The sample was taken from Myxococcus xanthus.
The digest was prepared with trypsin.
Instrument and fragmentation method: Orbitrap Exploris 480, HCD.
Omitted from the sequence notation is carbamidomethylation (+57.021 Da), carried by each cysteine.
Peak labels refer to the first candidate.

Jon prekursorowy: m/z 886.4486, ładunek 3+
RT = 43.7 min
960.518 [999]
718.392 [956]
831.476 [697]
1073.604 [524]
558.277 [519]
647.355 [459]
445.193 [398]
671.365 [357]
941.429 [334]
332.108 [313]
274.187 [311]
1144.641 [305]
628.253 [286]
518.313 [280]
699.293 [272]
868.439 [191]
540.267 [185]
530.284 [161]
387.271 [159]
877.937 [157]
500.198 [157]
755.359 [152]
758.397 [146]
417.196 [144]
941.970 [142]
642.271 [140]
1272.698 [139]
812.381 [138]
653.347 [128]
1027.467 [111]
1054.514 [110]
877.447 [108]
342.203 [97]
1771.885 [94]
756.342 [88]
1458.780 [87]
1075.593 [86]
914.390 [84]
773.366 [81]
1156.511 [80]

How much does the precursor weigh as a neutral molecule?
First m/z − 1.00728, then × 3: 2656.324 Da.

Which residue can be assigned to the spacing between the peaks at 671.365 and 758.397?
The gap amounts to 87.032; the matching residue is serine (S) at residue mass 87.032.

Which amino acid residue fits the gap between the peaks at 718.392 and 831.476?
The spacing of 113.084 matches leucine or isoleucine (L/I), whose residue mass is 113.084.

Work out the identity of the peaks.
274.187  y2
332.108  b3
342.203  DLL internal
387.271  y3
417.196  a4
445.193  b4
500.198  PDTGE internal
518.313  y4
530.284  a5
540.267  b5-18
558.277  b5
647.355  y5
653.347  b6-18
671.365  b6
718.392  y6
758.397  b7
831.476  y7
868.439  b8-18
877.447  y16-18^2
877.937  y16-17^2
941.970  y17-17^2
960.518  y8
1073.604  y9
1144.641  y10
1272.698  y11
1771.885  y16

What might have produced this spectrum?
TDDLLLSQPDTGEQALEIAEMLVR [confident, 99%]

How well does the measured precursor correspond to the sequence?
Using the theoretical m/z of 886.4495, one obtains an error of -1.0 ppm.

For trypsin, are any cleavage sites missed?
Zero missed sites.

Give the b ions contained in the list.
b3, b4, b5, b6 and b7.